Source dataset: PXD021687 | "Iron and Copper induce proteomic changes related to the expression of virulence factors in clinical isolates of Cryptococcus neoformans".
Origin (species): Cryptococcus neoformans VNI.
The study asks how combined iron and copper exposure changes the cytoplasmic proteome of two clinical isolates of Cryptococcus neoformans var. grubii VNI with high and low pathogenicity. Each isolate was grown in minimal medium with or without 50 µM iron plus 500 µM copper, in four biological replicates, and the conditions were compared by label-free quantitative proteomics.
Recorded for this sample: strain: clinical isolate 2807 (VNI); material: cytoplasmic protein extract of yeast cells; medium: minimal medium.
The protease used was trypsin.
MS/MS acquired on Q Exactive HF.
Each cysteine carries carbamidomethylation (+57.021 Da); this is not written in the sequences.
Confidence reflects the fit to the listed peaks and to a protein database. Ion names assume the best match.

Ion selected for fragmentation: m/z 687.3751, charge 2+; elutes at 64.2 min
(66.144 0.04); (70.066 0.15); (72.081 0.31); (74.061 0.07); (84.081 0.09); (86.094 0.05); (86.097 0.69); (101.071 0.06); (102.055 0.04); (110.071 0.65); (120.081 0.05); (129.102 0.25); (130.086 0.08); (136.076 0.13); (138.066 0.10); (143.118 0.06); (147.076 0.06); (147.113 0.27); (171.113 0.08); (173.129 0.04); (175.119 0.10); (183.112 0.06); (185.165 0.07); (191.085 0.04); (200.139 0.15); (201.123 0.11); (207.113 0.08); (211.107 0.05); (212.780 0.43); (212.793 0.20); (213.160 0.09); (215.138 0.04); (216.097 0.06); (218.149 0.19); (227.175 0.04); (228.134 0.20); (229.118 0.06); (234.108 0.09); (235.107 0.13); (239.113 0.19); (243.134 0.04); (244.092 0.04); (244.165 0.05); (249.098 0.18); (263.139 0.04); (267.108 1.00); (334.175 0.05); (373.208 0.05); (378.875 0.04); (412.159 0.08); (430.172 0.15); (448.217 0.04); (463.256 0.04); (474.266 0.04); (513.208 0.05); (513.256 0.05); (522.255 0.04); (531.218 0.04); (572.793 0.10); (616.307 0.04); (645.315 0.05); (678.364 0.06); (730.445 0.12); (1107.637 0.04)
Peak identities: 267.108 b2, 86.097 immonium L/I, 110.071 immonium H, 147.113 y1, 129.102 y1-H2O, 239.113 a2, 218.149 y2, 249.098 b2-H2O, 200.139 y2-H2O, 430.172 b3, 136.076 immonium Y, 730.445 y7, 201.123 y2-NH3, 84.081 immonium K-NH3, 412.159 b3-H2O, 171.113 internal IG, 130.086 y1-NH3, 74.061 immonium T, 101.071 immonium Q, 143.118 internal IG-CO, 678.364 prec-H2O++, 513.208 b4-H2O, 513.256 b9-H2O++, 522.255 b9++, 102.055 immonium E, 215.138 internal TI, 531.218 b4, 1107.637 y10
Best match: HEYTIGLQTLAK (almost certain, 99%)
Calculated monoisotopic mass: 1372.7351 Da
Mass error: +0.4 ppm
Bond coverage: 7 of 11
From protein: Nit protein 1 (CNAG_03924, J9VLI0)
Residues: 105-116
Protein's organism: Cryptococcus neoformans
Precursor neutral mass: 1372.736 Da